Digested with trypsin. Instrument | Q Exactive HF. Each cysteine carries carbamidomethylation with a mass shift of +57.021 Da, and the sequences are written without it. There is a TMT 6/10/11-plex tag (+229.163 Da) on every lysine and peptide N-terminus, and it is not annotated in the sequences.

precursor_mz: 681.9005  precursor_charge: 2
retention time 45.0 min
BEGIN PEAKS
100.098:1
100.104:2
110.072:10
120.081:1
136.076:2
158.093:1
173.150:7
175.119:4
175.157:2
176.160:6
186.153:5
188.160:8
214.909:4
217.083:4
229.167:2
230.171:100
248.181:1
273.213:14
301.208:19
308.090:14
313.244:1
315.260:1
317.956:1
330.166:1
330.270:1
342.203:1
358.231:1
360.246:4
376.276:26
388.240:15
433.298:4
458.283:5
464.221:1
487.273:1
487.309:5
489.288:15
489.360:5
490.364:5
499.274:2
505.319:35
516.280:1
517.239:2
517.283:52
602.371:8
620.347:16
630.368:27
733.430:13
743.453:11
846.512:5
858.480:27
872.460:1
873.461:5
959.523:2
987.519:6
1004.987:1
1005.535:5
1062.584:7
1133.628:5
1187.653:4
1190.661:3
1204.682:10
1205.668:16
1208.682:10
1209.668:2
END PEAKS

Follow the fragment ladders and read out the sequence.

Precursor neutral mass is 1361.786 Da (m/z 681.9005, charge state 2+).

y series, read from the C-terminus, beginning at water plus a proton (19.018):
y1 376.276: +357.258 = K(+229.16)
y2 505.319: +129.043 = E
y3 620.347: +115.028 = a mass that would fit D
y4 733.430: +113.083 = L/I
y5 846.512: +113.082 = L/I
y7 1062.584: +216.072 = perhaps D + T, or E + S (order unknown)
Mass difference, last y ion to MH+: 300.21 = A with the terminal +229.16

b ladder, starting at 1.007 for a proton, read from the N-terminus:
b1 301.208: +300.201 = A with the terminal +229.16
b2 388.240: +87.032 = S
b3 517.283: +129.043 = E
b4 630.368: +113.085 = L/I
b5 743.453: +113.085 = L/I
b6 858.480: +115.027 = a mass that would fit D
b7 987.519: +129.039 = E
Subtract the last b ion from the whole peptide (MH+, less water): 357.26 = K(+229.16)

Putting the steps together: ASELL<115.027>EK. This is not a full sequence. Read L as L or I.

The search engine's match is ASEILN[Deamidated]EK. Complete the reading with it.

115.027: N[Deamidated], 115.027 by calculation
Its calculated mass is 1361.781 Da, and the precursor gives 1361.786.

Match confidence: almost certain
Ions assigned: int SE (217.08), whole tag (230.17), a1+ (273.21), b1+ (301.21), int SEI (330.17), int ILN[Deamidated] (342.20), a2+ (360.25), y1+ (376.28), b2+ (388.24), y2-H2O+ (487.31), a3+ (489.29), b3-H2O+ (499.27), y2+ (505.32), b3+ (517.28), a4+ (602.37), y3+ (620.35), b4+ (630.37), y4+ (733.43), b5+ (743.45), y5+ (846.51), b6+ (858.48), a7+ (959.52), b7+ (987.52), y7+ (1062.58)